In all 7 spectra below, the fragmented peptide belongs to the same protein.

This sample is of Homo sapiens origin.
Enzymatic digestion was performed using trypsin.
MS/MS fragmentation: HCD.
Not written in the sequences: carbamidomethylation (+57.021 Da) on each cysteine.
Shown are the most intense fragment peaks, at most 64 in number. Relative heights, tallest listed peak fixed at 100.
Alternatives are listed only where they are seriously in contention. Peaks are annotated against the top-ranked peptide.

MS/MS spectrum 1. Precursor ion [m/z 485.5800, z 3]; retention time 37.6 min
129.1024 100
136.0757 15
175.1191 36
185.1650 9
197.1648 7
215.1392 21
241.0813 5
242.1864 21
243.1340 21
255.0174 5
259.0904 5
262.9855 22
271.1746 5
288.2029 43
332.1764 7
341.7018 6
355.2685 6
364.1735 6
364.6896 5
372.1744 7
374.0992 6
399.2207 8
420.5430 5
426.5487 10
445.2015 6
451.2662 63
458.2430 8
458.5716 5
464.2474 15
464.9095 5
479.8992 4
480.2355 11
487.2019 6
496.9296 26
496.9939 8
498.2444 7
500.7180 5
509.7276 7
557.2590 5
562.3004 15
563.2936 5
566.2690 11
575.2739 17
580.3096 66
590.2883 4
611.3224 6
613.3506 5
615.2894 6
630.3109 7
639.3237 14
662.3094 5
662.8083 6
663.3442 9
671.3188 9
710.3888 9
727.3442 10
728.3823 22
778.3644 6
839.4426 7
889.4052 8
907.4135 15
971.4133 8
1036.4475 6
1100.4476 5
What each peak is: 136.0757 [Imm-Y], 175.1191 [y1], 215.1392 [LE-CO internal], 241.0813 [EE-H2O internal], 242.1864 [b2], 243.1340 [LE internal], 259.0904 [EE internal], 271.1746 [y2-NH3], 288.2029 [y2], 332.1764 [y5-CH4SO(2+)], 355.2685 [b3], 364.1735 [y5(2+)], 372.1744 [LEE internal], 451.2662 [y3], 464.2474 [p-CH4SO(3+)], 479.8992 [p-NH3(3+)], 487.2019 [LEED internal], 562.3004 [y4-H2O], 580.3096 [y4], 613.3506 [b5], 639.3237 [y10-CH4SO(2+)], 662.3094 [y10-H2O(2+)], 662.8083 [y10-NH3(2+)], 663.3442 [y5-CH4SO], 671.3188 [y10(2+)], 727.3442 [y5], 728.3823 [b6], 907.4135 [y7-CH4SO], 971.4133 [y7], 1100.4476 [y8]
Best candidate: LKLEEDM(ox)EYLR (confidence 99%)

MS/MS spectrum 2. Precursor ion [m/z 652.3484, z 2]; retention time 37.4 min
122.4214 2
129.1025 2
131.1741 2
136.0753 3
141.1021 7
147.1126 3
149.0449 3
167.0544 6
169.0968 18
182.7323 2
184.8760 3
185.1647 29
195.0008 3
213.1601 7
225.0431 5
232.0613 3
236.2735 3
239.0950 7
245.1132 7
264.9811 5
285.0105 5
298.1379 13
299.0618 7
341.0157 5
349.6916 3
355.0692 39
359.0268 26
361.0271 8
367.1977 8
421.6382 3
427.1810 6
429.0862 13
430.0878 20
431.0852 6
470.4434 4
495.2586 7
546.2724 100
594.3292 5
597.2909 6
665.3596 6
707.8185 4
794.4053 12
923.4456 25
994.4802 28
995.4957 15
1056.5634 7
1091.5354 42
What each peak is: 129.1025 [y1-H2O], 136.0753 [Imm-Y], 141.1021 [PA-CO internal], 147.1126 [y1], 169.0968 [PA internal], 185.1647 [a2], 213.1601 [b2], 298.1379 [PAE internal], 367.1977 [y3], 427.1810 [PAEE internal], 495.2586 [y4], 546.2724 [y10(2+)], 594.3292 [y5], 597.2909 [PAEEAV internal], 665.3596 [y6], 794.4053 [y7], 923.4456 [y8], 994.4802 [y9], 1091.5354 [y10]
Best candidate: VLPAEEAVQGYK (confidence 99%)

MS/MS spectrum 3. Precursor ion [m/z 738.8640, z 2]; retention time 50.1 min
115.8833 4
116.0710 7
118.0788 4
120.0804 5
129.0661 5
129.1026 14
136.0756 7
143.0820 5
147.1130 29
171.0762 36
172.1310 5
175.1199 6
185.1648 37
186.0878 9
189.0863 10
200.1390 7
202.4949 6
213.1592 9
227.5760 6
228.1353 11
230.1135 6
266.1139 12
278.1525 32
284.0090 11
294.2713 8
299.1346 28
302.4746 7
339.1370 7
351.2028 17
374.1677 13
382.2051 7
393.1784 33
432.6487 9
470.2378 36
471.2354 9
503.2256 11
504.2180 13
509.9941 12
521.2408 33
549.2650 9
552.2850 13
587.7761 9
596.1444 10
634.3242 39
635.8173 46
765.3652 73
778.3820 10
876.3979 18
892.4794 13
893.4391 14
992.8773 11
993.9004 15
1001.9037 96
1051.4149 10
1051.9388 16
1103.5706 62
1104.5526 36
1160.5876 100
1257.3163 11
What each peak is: 129.1026 [y1-H2O], 147.1130 [y1], 171.0762 [b2-H2O], 186.0878 [QG internal], 189.0863 [b2], 230.1135 [TQ internal], 278.1525 [y2], 299.1346 [b3-H2O], 374.1677 [b4], 393.1784 [y3], 503.2256 [y4-H2O], 504.2180 [y4-NH3], 521.2408 [y4], 552.2850 [y9(2+)], 634.3242 [y5], 635.8173 [y11-H2O(2+)], 765.3652 [y6], 876.3979 [y7-NH3], 893.4391 [y7], 1103.5706 [y9], 1160.5876 [y10]
Best candidate: STQGPLQMLQDMK (confidence 99%)

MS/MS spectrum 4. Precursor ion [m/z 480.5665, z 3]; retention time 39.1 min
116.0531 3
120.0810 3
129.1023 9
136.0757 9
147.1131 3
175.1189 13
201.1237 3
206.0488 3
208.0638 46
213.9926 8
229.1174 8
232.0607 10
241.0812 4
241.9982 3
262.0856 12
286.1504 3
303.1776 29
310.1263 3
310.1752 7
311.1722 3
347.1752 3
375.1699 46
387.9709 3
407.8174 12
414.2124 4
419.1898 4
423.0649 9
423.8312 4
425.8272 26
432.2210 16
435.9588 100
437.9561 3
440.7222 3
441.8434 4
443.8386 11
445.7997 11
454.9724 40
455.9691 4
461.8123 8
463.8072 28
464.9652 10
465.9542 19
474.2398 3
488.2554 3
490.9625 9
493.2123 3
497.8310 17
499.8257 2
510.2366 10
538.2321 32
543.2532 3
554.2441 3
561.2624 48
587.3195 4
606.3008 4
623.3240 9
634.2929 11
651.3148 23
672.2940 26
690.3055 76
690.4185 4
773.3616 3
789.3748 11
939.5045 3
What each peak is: 136.0757 [Imm-Y], 175.1189 [y1], 201.1237 [VE-CO internal], 229.1174 [VE internal], 262.0856 [b2], 286.1504 [y2-NH3], 303.1776 [y2], 311.1722 [b3-CH4SO], 347.1752 [a3], 375.1699 [b3], 414.2124 [y3-H2O], 432.2210 [y3], 510.2366 [a4], 538.2321 [b4], 543.2532 [y4-H2O], 561.2624 [y4], 587.3195 [b5-CH4SO], 623.3240 [a5], 634.2929 [b5-NH3], 651.3148 [b5], 672.2940 [y5-H2O], 690.3055 [y5], 789.3748 [y6]
Best candidate: M(ox)NLYLVEEEQR (confidence 99%)

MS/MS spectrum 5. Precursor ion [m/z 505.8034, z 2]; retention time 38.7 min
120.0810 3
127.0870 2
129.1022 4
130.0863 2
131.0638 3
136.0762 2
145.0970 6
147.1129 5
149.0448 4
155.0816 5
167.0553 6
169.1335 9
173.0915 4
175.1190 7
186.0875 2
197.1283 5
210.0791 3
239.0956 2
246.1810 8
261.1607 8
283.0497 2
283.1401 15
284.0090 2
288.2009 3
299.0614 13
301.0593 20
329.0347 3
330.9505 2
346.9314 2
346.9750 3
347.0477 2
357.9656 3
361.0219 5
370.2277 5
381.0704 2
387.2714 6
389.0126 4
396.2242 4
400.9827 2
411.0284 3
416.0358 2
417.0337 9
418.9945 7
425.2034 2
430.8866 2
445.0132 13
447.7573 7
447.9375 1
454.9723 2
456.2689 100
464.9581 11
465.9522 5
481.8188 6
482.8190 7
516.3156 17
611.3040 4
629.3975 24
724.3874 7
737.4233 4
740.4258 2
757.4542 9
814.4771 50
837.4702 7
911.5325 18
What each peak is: 127.0870 [PG-CO internal], 155.0816 [PG internal], 169.1335 [a2], 175.1190 [y1], 186.0875 [GQ internal], 197.1283 [b2], 283.1401 [PGQ internal], 288.2009 [y2], 370.2277 [y6-H2O(2+)], 387.2714 [y3], 396.2242 [PGQI internal], 447.7573 [y8-NH3(2+)], 456.2689 [y8(2+)], 516.3156 [y4], 629.3975 [y5], 740.4258 [y6-NH3], 757.4542 [y6], 814.4771 [y7], 911.5325 [y8]
Best candidate: VPGQIEVLR (confidence 99%)

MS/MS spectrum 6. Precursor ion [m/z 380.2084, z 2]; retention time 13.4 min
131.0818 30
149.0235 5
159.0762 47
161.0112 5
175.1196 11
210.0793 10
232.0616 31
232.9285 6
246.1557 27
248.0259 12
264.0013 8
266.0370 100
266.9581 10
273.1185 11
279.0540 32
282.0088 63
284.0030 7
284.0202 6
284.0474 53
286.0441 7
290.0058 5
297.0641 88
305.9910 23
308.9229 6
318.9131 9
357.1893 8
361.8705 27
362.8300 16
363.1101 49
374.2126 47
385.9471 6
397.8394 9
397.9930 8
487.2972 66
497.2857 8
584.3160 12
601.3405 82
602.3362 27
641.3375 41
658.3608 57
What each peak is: 131.0818 [a2], 159.0762 [b2], 175.1196 [y1], 246.1557 [y2], 273.1185 [b3], 357.1893 [y3-NH3], 374.2126 [y3], 487.2972 [y4], 584.3160 [y5-NH3], 601.3405 [y5], 641.3375 [y6-NH3], 658.3608 [y6]
Best candidate: TGNLQAR (confidence 99%)

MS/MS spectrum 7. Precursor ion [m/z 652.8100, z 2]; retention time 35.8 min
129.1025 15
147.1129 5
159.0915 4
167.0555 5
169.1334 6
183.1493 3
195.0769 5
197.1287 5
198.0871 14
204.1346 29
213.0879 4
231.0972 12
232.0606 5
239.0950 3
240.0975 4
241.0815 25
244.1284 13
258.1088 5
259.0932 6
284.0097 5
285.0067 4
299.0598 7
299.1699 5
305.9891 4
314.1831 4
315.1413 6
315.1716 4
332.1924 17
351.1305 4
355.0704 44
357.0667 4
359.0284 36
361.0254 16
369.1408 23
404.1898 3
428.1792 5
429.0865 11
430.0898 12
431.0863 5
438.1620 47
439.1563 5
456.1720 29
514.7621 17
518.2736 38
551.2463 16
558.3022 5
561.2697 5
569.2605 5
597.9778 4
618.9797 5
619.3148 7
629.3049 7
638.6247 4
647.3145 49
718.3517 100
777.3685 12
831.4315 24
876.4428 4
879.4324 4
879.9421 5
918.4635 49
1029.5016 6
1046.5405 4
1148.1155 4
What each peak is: 129.1025 [y1-H2O], 147.1129 [y1], 159.0915 [Imm-W], 204.1346 [y2], 231.0972 [a2], 240.0975 [EQ-H2O internal], 241.0815 [b2-H2O], 258.1088 [EQ internal], 259.0932 [b2], 314.1831 [y3-H2O], 315.1716 [y3-NH3], 332.1924 [y3], 369.1408 [b3-H2O], 456.1720 [b4-H2O], 514.7621 [y9-H2O(2+)], 518.2736 [y4], 569.2605 [b5-H2O], 629.3049 [y5-H2O], 647.3145 [y5], 718.3517 [y6], 831.4315 [y7], 918.4635 [y8], 1029.5016 [y9-NH3], 1046.5405 [y9]
Best candidate: EEQSLAEWQGK (confidence 99%)

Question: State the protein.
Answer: E3 ubiquitin-protein ligase TRIM17 (TRIM17, Q9Y577).

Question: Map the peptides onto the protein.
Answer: VLPAEEAVQGYK (132-143), LKLEEDMEYLR (144-154), TGNLQAR (160-166), EEQSLAEWQGK (167-177), MNLYLVEEEQR (192-202), STQGPLQMLQDMK (243-255), VPGQIEVLR (283-291).

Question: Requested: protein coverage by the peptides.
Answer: Sequence coverage: 74/477 residues, 16%.